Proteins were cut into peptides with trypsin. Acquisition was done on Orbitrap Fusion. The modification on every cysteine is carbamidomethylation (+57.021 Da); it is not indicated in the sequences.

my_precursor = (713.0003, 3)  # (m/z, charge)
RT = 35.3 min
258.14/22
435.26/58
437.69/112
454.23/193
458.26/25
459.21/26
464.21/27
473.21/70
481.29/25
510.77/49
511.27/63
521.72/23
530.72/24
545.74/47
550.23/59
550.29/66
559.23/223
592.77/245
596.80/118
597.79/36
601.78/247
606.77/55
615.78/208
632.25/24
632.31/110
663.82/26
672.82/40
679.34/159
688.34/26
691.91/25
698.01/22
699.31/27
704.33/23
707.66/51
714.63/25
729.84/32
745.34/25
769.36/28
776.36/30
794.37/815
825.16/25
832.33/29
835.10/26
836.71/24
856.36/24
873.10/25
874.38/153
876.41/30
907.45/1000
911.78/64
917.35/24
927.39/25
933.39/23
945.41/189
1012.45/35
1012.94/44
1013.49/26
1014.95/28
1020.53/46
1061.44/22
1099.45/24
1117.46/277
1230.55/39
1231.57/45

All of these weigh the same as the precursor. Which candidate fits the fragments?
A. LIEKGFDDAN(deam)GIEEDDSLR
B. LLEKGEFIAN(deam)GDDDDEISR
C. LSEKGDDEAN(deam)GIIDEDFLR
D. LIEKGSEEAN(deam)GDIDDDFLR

Answer: C
Matched ions (b and y): 1 for A, 1 for B, 24 for C and 5 for D.

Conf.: very strong
Interpreted peaks: 258.14 -> b5++, 435.26 -> y3, 437.69 -> b8++, 454.23 -> y7++, 458.26 -> b4, 464.21 -> b9-H2O++, 473.21 -> b9++, 510.77 -> y8++, 511.27 -> y8++ isotope, 521.72 -> b10-H2O++, 530.72 -> b10++, 550.23 -> b11-H2O++, 550.29 -> y4, 559.23 -> b11++, 596.80 -> y10++, 606.77 -> b12-H2O++, 615.78 -> b12++, 632.31 -> y11++, 679.34 -> y5, 729.84 -> b14++, 745.34 -> b7, 776.36 -> y6-H2O, 794.37 -> y6, 856.36 -> b8-H2O, 874.38 -> b8, 907.45 -> y7, 927.39 -> b9-H2O, 945.41 -> b9, 1012.45 -> y18++, 1020.53 -> y8, 1099.45 -> b11-H2O, 1117.46 -> b11, 1230.55 -> b12